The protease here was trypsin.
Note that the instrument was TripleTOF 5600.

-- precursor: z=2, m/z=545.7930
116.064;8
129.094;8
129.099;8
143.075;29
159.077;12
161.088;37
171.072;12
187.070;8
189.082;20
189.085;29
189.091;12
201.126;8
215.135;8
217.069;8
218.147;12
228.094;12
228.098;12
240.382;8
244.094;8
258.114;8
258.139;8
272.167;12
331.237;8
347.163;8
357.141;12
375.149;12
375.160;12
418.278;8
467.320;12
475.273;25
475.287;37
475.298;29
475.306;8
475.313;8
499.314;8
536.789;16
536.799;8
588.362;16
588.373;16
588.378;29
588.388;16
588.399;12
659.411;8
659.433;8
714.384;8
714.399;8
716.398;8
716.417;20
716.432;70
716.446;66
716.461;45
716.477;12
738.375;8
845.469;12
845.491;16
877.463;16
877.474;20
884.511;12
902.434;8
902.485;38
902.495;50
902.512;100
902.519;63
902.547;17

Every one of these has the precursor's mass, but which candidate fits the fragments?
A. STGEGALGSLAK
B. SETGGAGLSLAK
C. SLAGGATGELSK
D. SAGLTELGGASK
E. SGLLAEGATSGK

A.

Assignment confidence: confident
Assignments: 716.432 y8; 902.495 y10; 475.287 y5; 189.085 b2; 536.789 precursor-H2O++; 588.373 y6; 218.147 y2; 228.098 b3-H2O; 357.141 b4-H2O; 375.149 b4; 845.469 y9; 201.126 y2-NH3; 244.094 int GEG; 331.237 y3; 659.411 y7